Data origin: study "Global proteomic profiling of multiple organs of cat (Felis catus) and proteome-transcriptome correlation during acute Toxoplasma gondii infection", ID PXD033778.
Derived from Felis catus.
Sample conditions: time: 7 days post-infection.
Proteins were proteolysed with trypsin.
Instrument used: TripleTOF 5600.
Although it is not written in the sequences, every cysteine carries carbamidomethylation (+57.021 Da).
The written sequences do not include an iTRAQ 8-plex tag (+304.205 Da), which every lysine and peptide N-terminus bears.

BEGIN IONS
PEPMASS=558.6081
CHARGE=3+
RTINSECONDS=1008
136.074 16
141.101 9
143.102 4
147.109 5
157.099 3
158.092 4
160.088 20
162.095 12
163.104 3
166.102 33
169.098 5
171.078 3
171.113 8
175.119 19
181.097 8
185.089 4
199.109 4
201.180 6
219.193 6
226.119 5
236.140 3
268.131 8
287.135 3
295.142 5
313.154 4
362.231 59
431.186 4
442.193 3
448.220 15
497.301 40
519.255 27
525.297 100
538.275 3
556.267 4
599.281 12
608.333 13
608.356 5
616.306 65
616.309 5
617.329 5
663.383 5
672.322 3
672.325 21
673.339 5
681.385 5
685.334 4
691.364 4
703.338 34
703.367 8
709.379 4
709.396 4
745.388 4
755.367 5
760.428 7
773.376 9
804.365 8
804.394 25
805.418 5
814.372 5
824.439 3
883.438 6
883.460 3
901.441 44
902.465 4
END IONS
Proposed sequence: GYM[Oxidation]TPTSPAGSER
Posterior probability: 0.99
Mods: oxidation on M3 | Elemental formula: C63[13C]7H112N19[15N]O25S | Monoisotopic mass: 1672.8033 Da | Precursor error: -0.5 ppm | Explained intensity: 74% | From protein: Zinc finger piccolo-type domain-containing protein (BSN, A0ABI7ZKT6) | Location: 1391-1403 | Taxon: Felis catus | Observed mass: 1672.802 Da | Order taken from the database: G10-E12
Fragment annotation:
mz,ion
136.074,imm. Y
141.101,int. PA-CO
158.092,y1-NH3
169.098,int. PA
171.113,int. TP-CO
175.119,y1
181.097,int. TP-H2O
199.109,int. TP
226.119,int. PAG
287.135,y2-NH3
313.154,int. SPAG
362.231,b1
431.186,y4-NH3
442.193,int. PAGSE
448.220,y4
497.301,a2
519.255,y5
525.297,b2
599.281,y6-NH3
608.333,b3-CH4SO
616.306,y6
672.325,b3
685.334,y7-H2O
703.338,y7
709.379,b4-CH4SO
745.388,a4
755.367,b4-H2O
773.376,b4
804.394,y8
883.438,y9-H2O
901.441,y9